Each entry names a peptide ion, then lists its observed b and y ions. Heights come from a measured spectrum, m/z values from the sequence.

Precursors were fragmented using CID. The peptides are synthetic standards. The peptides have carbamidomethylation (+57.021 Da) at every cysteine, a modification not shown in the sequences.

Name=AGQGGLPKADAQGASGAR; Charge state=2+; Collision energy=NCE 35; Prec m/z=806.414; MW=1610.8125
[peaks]
[390.210 2.0] "y4";[461.247 1.0] "y5";[484.251 4.0] "b6";[518.268 5.0] "y6"
[564.791 14.0] "y12^2+";[611.812 2.0] "b14^2+";[621.333 2.0] "y13^2+";[646.327 3.0] "y7"
[649.844 3.0] "y14^2+";[678.355 9.0] "y15^2+";[717.364 26.0] "y8";[742.384 4.0] "y16^2+"
[770.895 3.0] "y17^2+";[780.436 3.0] "b9";[832.391 11.0] "y9";[895.463 15.0] "b10"
[903.428 18.0] "y10";[966.500 1.0] "b11";[1031.523 4.0] "y11";[1094.559 2.0] "b12"
[1128.576 100.0] "y12";[1222.617 1.0] "b14";[1241.660 2.0] "y13";[1298.681 2.0] "y14"
[1355.703 2.0] "y15"
END

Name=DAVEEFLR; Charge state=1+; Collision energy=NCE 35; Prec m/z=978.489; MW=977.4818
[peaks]
[435.271 6.0] "y3";[544.225 1.0] "b5";[564.314 12.0] "y4";[691.293 3.0] "b6"
[792.425 1.0] "y6";[863.462 100.0] "y7"
END

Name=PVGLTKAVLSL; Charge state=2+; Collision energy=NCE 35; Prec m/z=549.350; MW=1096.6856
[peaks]
[197.128 22.0] "b2";[219.134 32.0] "y2";[254.150 12.0] "b3";[298.692 1.0] "b6^2+"
[332.218 10.0] "y3";[367.234 18.0] "b4";[383.745 1.0] "b8^2+";[431.286 4.0] "y4"
[440.287 12.0] "b9^2+";[451.289 2.0] "y9^2+";[468.282 10.0] "b5";[483.803 40.0] "b10^2+"
[500.824 2.0] "y10^2+";[502.324 3.0] "y5";[596.377 6.0] "b6";[630.419 10.0] "y6"
[667.414 7.0] "b7";[731.466 40.0] "y7";[766.482 32.0] "b8";[844.550 5.0] "y8"
[879.566 57.0] "b9";[901.572 100.0] "y9";[966.598 11.0] "b10";[1000.640 8.0] "y10"
END

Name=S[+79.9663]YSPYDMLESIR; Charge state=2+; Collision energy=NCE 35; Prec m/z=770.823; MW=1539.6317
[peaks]
[288.203 4.0] "y2";[331.069 37.0] "b2";[375.235 19.0] "y3";[418.101 29.0] "b3"
[432.218 1.0] "y7^2+";[504.278 21.0] "y4";[513.750 2.0] "y8^2+";[515.154 5.0] "b4"
[562.276 18.0] "y9^2+";[605.792 62.0] "y10^2+";[617.362 25.0] "y5";[678.217 99.0] "b5"
[687.324 3.0] "y11^2+";[748.402 55.0] "y6";[793.244 6.0] "b6";[863.429 14.0] "y7"
[924.284 4.0] "b7";[1026.492 4.0] "y8";[1037.369 5.0] "b8";[1123.545 100.0] "y9"
[1166.411 8.0] "b9";[1210.577 14.0] "y10";[1253.443 3.0] "b10";[1366.527 4.0] "b11"
END

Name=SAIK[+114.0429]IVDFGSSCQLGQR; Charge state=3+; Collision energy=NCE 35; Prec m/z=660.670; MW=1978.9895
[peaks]
[257.653 3.0] "b4^2+";[272.160 12.0] "b3";[301.174 4.0] "y5^2+";[303.178 11.0] "y2"
[314.195 4.0] "b5^2+";[360.199 70.0] "y3";[363.729 2.0] "b6^2+";[381.190 12.0] "y6^2+"
[424.706 19.0] "y7^2+";[468.222 25.0] "y8^2+";[473.283 41.0] "y4";[494.777 6.0] "b8^2+"
[496.733 28.0] "y9^2+";[514.298 39.0] "b4";[523.287 8.0] "b9^2+";[566.803 49.0] "b10^2+"
[570.267 38.0] "y10^2+";[601.342 45.0] "y5";[610.320 18.0] "b11^2+";[627.382 100.0] "b5"
[677.314 41.0] "y12^2+";[690.335 21.0] "b12^2+";[726.451 51.0] "b6";[733.856 34.0] "y13^2+"
[754.364 30.0] "b13^2+";[761.372 32.0] "y6";[810.906 70.0] "b14^2+";[839.417 14.0] "b15^2+"
[841.478 30.0] "b7";[848.404 16.0] "y7";[854.925 55.0] "y14^2+";[903.446 34.0] "b16^2+"
[911.467 50.0] "y15^2+";[935.436 6.0] "y8";[946.986 7.0] "y16^2+";[988.546 21.0] "b8"
[992.458 11.0] "y9";[1045.568 9.0] "b9";[1132.600 9.0] "b10";[1139.526 1.0] "y10"
[1219.632 2.0] "b11";[1254.553 2.0] "y11";[1379.662 1.0] "b12"
END

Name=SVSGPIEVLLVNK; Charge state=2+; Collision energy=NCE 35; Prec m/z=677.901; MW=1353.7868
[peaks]
[261.156 19.0] "y2";[274.140 4.0] "b3";[331.161 2.0] "b4";[360.224 17.0] "y3"
[473.308 27.0] "y4";[512.824 21.0] "y9^2+";[541.298 9.0] "b6";[584.850 100.0] "y11^2+"
[586.392 18.0] "y5";[634.385 3.0] "y12^2+";[670.341 2.0] "b7";[685.461 12.0] "y6"
[769.409 3.0] "b8";[814.503 17.0] "y7";[882.493 5.0] "b9";[927.587 2.0] "y8"
[995.577 5.0] "b10";[1024.640 24.0] "y9";[1081.662 16.0] "y10";[1094.646 8.0] "b11"
[1168.694 47.0] "y11";[1208.688 2.0] "b12"
END